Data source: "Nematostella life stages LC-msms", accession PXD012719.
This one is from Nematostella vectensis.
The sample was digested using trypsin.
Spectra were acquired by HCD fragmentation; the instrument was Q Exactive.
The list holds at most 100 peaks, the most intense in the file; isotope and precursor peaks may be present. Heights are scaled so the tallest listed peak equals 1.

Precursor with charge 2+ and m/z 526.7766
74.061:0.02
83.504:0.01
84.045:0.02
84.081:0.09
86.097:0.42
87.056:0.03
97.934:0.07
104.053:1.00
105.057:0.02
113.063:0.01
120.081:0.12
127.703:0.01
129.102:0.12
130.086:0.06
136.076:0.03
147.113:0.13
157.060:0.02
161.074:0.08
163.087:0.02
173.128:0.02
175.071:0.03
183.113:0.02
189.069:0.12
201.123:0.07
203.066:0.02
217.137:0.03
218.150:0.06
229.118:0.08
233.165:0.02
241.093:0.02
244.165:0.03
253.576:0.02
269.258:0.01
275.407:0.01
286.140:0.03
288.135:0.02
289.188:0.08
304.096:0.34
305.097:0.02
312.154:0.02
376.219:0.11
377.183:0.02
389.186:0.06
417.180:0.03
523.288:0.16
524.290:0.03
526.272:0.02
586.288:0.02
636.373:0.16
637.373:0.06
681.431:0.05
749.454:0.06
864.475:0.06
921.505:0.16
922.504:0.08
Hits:
- MGDLLFSAAK, very high, 99%
Modifications: none | Molecular formula: C47H77N11O14S | Calculated mass: 1051.5372 Da | Mass error: +1.4 ppm | Bond coverage: 9 of 9 | Taxon: Nematostella vectensis | Stretches of unproven order: none
Peak identities:
* 84.081 = imm K-NH3
* 86.097 = imm L/I
* 104.053 = imm M
* 105.057 = imm M isotope
* 120.081 = imm F
* 129.102 = y1-H2O
* 130.086 = y1-NH3
* 147.113 = y1
* 161.074 = a2
* 189.069 = b2
* 201.123 = y2-NH3
* 218.150 = y2
* 229.118 = internal-DL
* 286.140 = internal-GDL
* 289.188 = y3
* 304.096 = b3
* 305.097 = b3 isotope
* 376.219 = y4
* 377.183 = internal-FSAA
* 389.186 = a4
* 417.180 = b4
* 523.288 = y5
* 524.290 = y5 isotope
* 636.373 = y6
* 637.373 = y6 isotope
* 749.454 = y7
* 864.475 = y8
* 921.505 = y9
* 922.504 = y9 isotope